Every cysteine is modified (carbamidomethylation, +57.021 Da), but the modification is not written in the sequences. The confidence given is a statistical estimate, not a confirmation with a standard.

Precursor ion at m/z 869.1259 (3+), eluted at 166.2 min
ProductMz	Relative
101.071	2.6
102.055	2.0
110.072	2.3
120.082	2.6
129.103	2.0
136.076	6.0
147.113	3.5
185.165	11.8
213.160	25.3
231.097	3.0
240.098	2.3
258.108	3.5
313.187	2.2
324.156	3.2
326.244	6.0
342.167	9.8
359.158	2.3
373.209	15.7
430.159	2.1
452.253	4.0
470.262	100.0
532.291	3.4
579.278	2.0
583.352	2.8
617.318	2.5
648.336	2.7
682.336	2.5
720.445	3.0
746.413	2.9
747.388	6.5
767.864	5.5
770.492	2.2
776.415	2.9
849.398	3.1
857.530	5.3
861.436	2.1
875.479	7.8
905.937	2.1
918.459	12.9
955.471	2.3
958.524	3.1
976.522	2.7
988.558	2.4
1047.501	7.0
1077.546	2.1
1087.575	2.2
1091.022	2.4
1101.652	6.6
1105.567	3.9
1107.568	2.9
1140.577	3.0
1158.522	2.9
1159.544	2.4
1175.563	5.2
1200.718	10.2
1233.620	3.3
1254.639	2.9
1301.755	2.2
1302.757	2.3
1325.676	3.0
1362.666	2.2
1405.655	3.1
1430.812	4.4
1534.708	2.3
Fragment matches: 147.11 [y1+]; 373.21 [y3+]; 470.26 [y4+]; 583.35 [y5+]; 746.41 [y6+]; 861.44 [y7+]; 918.46 [y8+]; 1047.50 [y9+]; 1175.56 [y10+]; 1405.66 [y12+]; 1140.58 [y20++]; 213.16 [b2+]; 326.24 [b3+]; 770.49 [b7+]; 857.53 [b8+]; 1101.65 [b10+]; 1200.72 [b11+]; 1301.76 [b12+]; 1430.81 [b13+]; 129.10 [y1-H2O+]; 452.25 [y4-H2O+]; 1158.52 [y10-NH3+]; 579.28 [y10-H2O++]; 185.17 [a2+]; 231.10 [int(TE)]; 240.10 [int(EQ-H2O)]; 258.11 [int(EQ)]; 324.16 [int(PPE)]; 359.16 [int(TEQ)]; 430.16 [int(QEGD)]; 532.29 [int(PPHLS)]; 101.07 [Q immonium]; 102.06 [E immonium]; 110.07 [H immonium]; 120.08 [F immonium]; 136.08 [Y immonium]; 1302.76 [b12+ isotope]
Best hit: VLLPPHLSPFVTEQEGDYIPPEK
Assignment confidence: firm, 99%
Modifications: none; Formula: C122H185N27O36; Precursor mass error: +3.2 ppm; Cleavages seen: 16 of 22; Source protein: Pescadillo homolog (PES1, A0A8V0X2P8); Position in protein: 418-440; Peptide ends: one end was not made by the enzyme; Order not fixed by the main ion series: V1-L2, P4-L7, P9-F10, P21-E22

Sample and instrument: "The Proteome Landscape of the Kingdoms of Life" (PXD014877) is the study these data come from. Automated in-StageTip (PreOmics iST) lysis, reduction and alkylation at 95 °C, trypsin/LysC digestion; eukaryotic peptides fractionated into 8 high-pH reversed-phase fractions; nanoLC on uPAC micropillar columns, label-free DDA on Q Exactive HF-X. Sample conditions: organism: Gallus gallus; fraction: high-pH fraction 7. Digestion protease: trypsin. The fragments were produced by HCD.